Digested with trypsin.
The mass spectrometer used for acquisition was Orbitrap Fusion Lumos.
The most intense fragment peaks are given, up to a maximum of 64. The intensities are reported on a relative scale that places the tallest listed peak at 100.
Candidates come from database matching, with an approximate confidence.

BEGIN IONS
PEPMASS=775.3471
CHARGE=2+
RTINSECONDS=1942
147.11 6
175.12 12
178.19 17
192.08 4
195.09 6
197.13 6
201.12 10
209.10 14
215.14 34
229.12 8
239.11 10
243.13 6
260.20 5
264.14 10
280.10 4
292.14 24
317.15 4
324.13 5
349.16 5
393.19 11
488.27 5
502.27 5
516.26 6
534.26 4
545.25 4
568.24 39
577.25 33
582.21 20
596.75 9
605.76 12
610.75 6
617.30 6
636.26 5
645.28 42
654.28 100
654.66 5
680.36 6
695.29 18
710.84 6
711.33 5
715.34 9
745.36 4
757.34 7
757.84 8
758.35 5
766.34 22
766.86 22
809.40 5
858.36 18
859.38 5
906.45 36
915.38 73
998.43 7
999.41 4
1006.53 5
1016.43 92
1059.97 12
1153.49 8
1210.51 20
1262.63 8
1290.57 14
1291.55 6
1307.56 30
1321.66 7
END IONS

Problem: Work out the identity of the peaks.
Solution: 175.12: y_1; 582.21: y_4; 695.29: y_5; 858.36: y_6; 915.38: y_7; 1016.43: y_8; 1153.49: y_9; 577.25: y_9(2+); 1210.51: y_10; 605.76: y_10(2+); 1307.56: y_11; 654.28: y_11(2+); 243.13: b_2; 534.26: b_5; 568.24: y_9-H2O(2+); 596.75: y_10-H2O(2+); 645.28: y_11-H2O(2+); 516.26: b_5-H2O; 617.30: b_6-H2O; 215.14: a_2; 766.34: precursor-H2O(2+); 195.09: internal GH; 201.12: internal LS; 239.11: internal HT; 292.14: internal PGH; 393.19: internal PGHT

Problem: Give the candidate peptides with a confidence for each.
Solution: ELPGHTGYLSC(cam)C(cam)R [99%]

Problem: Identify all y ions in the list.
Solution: y1, y4, y5, y6, y7, y8, y9, y10 and y11.

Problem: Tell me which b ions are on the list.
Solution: b2 and b5.

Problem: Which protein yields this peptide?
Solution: Guanine nucleotide-binding protein G(I)/G(S)/G(T) subunit beta-2 (GNB2, P62879), residues 138 to 150; it is shared, with other genes numbering 1.

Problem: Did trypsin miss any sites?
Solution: Count: 0.